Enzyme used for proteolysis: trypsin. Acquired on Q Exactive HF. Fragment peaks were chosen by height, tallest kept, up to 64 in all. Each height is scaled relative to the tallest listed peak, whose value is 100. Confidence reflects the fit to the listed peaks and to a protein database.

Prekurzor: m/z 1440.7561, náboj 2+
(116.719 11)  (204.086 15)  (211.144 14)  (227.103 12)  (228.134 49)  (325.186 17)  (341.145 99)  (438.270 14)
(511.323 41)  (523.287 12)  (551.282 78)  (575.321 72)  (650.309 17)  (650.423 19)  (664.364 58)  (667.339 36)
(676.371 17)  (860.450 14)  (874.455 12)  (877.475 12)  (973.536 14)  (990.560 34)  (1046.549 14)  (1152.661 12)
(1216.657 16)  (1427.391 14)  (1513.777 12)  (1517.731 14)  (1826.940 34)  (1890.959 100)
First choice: LNVPENPIIPYIEGDGIGVDVTPAM(ox)LK
Estimated probability: 90%
Close rivals: none found
Monoisotopic mass: 2879.4990 Da
Bonds covered: 8 of 26
Order not shown by the fragments: L1-N2, V3-N6, P7-I8, P10-D15, G16-I17, G18-V21, P23-K27
Fragment ions:
(116.719 11) [unknown]  (204.086 15) [unknown]  (211.144 14) [PI internal]  (227.103 12) [PE internal]  (228.134 49) [b2]  (325.186 17) [NPI internal]  (341.145 99) [PEN internal]  (438.270 14) [NPII internal]
(511.323 41) [y5-CH4SO]  (523.287 12) [unknown]  (551.282 78) [PENPI internal]  (575.321 72) [y5]  (650.309 17) [b6-NH3]  (650.423 19) [unknown]  (664.364 58) [PENPII internal]  (667.339 36) [b6]
(676.371 17) [y6]  (860.450 14) [b8-NH3]  (874.455 12) [unknown]  (877.475 12) [b8]  (973.536 14) [b9-NH3]  (990.560 34) [b9]  (1046.549 14) [y10]  (1152.661 12) [y12-CH4SO]
(1216.657 16) [y12]  (1427.391 14) [unknown]  (1513.777 12) [unknown]  (1517.731 14) [unknown]  (1826.940 34) [y18-CH4SO]  (1890.959 100) [y18]